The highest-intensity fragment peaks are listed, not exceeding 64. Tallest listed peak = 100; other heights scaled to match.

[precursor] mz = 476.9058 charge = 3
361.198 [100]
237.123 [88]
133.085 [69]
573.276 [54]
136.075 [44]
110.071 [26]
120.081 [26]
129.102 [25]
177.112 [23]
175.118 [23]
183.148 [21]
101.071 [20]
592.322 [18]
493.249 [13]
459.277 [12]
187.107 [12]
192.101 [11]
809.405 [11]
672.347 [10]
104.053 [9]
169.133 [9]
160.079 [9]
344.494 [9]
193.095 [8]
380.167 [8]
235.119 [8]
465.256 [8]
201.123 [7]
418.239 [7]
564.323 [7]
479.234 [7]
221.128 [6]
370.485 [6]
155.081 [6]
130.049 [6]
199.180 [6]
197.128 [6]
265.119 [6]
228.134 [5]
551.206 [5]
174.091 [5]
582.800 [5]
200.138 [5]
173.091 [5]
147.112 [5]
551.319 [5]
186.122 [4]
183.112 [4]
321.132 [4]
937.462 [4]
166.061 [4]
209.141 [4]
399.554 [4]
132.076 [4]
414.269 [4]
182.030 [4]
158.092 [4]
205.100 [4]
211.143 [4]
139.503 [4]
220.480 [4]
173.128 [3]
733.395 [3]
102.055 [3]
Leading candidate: TYLNQHVPDWR [99%]
Modified residues: none; Monoisotopic mass: 1427.6946 Da; Error: +0.7 ppm; Explained intensity: 53%; Bond coverage: 7 of 10; From protein: Glycerol-3-phosphate acyltransferase (plsB, P58130); Termini: one end was not made by the enzyme
Ions assigned:
m/z 175.12: y1
m/z 361.20: y2
m/z 573.28: y4
m/z 672.35: y5
m/z 809.41: y6
m/z 937.46: y7
m/z 582.80: y9 2+
m/z 265.12: b2
m/z 158.09: y1-NH3
m/z 237.12: a2
m/z 169.13: internal-VP-CO
m/z 197.13: internal-VP
m/z 200.14: internal-LN-CO
m/z 228.13: internal-LN
m/z 380.17: internal-NQH
m/z 479.23: internal-NQHV
m/z 493.25: internal-LNQH
m/z 101.07: imm(Q)
m/z 110.07: imm(H)
m/z 136.08: imm(Y)

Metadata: The sample: material: cell-free expression reaction (PURE system); time: 16 h at 37 °C; extract: tryptic digest. Cleavage enzyme: trypsin. MS/MS acquired on Q Exactive.